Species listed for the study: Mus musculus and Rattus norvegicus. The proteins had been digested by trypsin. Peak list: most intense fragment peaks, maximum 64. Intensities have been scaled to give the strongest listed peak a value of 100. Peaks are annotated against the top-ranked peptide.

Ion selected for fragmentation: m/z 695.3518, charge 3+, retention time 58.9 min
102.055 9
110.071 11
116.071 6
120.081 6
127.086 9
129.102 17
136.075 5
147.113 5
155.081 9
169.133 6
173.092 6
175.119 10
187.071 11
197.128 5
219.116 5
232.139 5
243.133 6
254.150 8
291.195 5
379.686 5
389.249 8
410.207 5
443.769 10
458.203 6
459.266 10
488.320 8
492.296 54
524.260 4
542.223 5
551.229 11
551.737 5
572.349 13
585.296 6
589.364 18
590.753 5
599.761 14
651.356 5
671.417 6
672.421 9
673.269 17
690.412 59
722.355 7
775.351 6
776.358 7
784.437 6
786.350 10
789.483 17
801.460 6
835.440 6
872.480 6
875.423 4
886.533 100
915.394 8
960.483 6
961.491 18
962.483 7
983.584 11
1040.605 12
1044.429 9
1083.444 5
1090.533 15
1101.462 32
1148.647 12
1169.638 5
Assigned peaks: 175.119 (y1 +R); 389.249 (y3 +LT); 488.320 (y4 +V); 589.364 (y5 +T); 690.412 (y6 +T); 789.483 (y7 +V); 886.533 (y8 +P); 443.769 (y8(2+)); 983.584 (y9 +P); 492.296 (y9(2+)); 1040.605 (y10 +G); 1169.638 (y11 +E); 784.437 (y14(2+) +RLE); 673.269 (b5); 786.350 (b6 +L); 915.394 (b7 +E); 458.203 (b7(2+)); 1044.429 (b8 +E); 1101.462 (b9 +G); 551.229 (b9(2+)); 599.761 (b10(2+) +P); 572.349 (y5-NH3); 1083.444 (b9-H2O); 542.223 (b9-H2O(2+)); 590.753 (b10-H2O(2+)); 127.086 (internal-GP-CO); 155.081 (internal-GP); 169.133 (internal-PV-CO); 187.071 (internal-EG); 197.128 (internal-PV); 243.133 (internal-LE); 102.055 (E immonium); 110.071 (H immonium); 551.737 (b9(2+)+i)
Ranked matches:
  C(triox)DLHRLEEGPPVTTVLTR (very likely, 85%)
  none of these (long shot, 15%)
Modifications: trioxidation on C1; Elemental formula: C87H146N26O31S; Calculated monoisotopic mass: 2083.0368 Da; Mass error: -1.5 ppm; Matched intensity: 71%; Backbone bonds with an ion: 13 of 17; Neutral mass: 2083.034 Da; Order not fixed by the main ion series: C1-H4, L16-T17